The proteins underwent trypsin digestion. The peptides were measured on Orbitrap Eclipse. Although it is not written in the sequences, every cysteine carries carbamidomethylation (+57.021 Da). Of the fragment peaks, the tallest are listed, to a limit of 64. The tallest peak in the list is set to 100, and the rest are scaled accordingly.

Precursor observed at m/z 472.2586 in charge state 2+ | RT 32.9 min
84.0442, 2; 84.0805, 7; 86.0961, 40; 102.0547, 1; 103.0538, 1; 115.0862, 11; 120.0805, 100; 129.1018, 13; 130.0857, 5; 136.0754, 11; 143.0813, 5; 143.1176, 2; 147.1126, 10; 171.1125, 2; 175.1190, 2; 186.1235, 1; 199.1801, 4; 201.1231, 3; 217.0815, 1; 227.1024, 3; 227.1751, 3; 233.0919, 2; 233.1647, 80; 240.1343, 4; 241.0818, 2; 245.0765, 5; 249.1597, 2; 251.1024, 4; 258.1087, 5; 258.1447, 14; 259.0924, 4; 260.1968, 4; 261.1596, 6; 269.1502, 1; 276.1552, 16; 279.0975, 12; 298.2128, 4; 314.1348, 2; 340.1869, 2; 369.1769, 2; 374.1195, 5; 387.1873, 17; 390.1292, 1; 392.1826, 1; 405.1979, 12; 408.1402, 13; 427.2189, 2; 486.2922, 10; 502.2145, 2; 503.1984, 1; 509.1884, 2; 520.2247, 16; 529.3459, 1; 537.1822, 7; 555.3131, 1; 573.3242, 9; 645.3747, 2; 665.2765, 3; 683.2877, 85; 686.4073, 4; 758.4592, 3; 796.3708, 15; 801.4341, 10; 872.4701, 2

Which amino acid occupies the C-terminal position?
K (lysine).

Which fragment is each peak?
147.11 = y_1 +K, 260.20 = y_2 +L, 486.29 = y_4 +PE, 573.32 = y_5 +S, 686.41 = y_6 +L, 801.43 = y_7 +D, 872.47 = y_8 +A, 143.08 = b_2 +AA, 258.11 = b_3 +D, 129.10 = y_1-H2O, 130.09 = y_1-NH3, 555.31 = y_5-H2O, 115.09 = a_2, 84.04 = imm. E-H2O, 84.08 = imm. K-NH3, 86.10 = imm. L/I, 102.05 = imm. E

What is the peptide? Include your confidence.
AADLSPELK
Match confidence: high, 99%
Competing matches: none close
Probable second peptide in the scan: FIYDEEK/2 at m/z 472.22, with 261.16 = b_2, 276.16 = y_2, 405.20 = y_3, 520.22 = y_4, 683.29 = y_5, 796.37 = y_6